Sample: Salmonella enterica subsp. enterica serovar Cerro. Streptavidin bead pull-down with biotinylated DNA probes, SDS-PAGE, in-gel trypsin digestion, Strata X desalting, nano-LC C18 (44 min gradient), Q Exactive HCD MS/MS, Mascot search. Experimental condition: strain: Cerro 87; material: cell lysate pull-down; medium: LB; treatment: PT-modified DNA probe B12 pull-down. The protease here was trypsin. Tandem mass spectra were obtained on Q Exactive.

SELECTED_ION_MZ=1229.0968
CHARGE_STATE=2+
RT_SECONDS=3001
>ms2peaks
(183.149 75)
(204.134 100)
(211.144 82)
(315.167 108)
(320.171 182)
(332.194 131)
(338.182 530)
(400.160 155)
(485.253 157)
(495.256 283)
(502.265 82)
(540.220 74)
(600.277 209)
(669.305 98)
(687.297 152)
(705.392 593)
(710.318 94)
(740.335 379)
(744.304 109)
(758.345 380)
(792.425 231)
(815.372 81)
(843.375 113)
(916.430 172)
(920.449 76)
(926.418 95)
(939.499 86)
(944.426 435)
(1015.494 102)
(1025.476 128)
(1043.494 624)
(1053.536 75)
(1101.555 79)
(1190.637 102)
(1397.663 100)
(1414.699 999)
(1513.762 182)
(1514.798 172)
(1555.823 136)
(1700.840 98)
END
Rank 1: SIHFDSAWVPYTNFSPIYQGK
Match confidence: confident, 99%
Modifications: none | Calculated monoisotopic mass: 2456.1801 Da | Explained intensity: 86% | Observed mass: 2456.179 Da | Stretches of unproven order: S1-H3, S6-A7, P10-T12, P16-I17, G20-K21
Labelled peaks: int(PI-CO) (183.149) | y(2) (204.134) | int(PI) (211.144) | y(3)-NH3 (315.167) | b(3)-H2O (320.171) | y(3) (332.194) | b(3) (338.182) | int(HFD) (400.160) | b(4) (485.253) | y(4) (495.256) | int(PIYQ) (502.265) | b(5) (600.277) | b(6)-H2O (669.305) | y(6) (705.392) | int(PYTNFS) (710.318) | b(7)-H2O (740.335) | b(7) (758.345) | y(7) (792.425) | b(16)-H2O 2+ (916.430) | y(16)-H2O 2+ (920.449) | b(8)-H2O (926.418) | y(8) (939.499) | b(8) (944.426) | a(9) (1015.494) | b(9)-H2O (1025.476) | b(9) (1043.494) | y(9) (1053.536) | y(12)-NH3 (1397.663) | y(12) (1414.699) | y(13) (1513.762)